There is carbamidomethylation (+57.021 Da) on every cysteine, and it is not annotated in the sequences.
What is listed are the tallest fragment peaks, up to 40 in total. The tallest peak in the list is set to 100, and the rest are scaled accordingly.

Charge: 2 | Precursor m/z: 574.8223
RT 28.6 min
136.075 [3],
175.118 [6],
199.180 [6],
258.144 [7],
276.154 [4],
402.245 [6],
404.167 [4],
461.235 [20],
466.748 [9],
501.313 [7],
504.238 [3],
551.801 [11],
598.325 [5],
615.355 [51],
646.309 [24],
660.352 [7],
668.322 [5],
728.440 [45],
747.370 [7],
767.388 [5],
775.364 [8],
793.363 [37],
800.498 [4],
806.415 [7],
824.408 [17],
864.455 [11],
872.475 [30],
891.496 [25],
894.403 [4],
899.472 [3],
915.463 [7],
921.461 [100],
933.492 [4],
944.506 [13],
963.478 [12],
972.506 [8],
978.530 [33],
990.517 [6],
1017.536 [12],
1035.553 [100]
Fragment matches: y1 = 175.118; y3 = 402.245; y4 = 501.313; y5 = 615.355; y6 = 728.440; y7 = 891.496; y8 = 978.530; y9 = 1035.553; b3 = 258.144; y5-NH3 = 598.325; y9-H2O = 1017.536; immonium Y = 136.075
Candidate sequences:
  IGSYINVLNR | 0.99
Modifications: none
Formula: C51H85N15O15
Theoretical neutral mass: 1147.6350 Da
Precursor error: -4.3 ppm
Share of listed intensity explained: 44%
Protein match: EF-hand domain-containing protein (PPAR00522_LOCUS18351, A0A7S0YM00)
Order not fixed by the main ion series: L8-N9

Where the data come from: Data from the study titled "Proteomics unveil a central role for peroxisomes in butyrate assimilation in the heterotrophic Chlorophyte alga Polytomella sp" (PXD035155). Species sampled: Polytomella sp. SAG 198.80. Conditions of this sample: strain: SAG 198.80; material: cells; medium: HBP medium with butyrate (1 gC/L); time: exponential growth phase. Digestion: trypsin. Instrument = Q Exactive HF.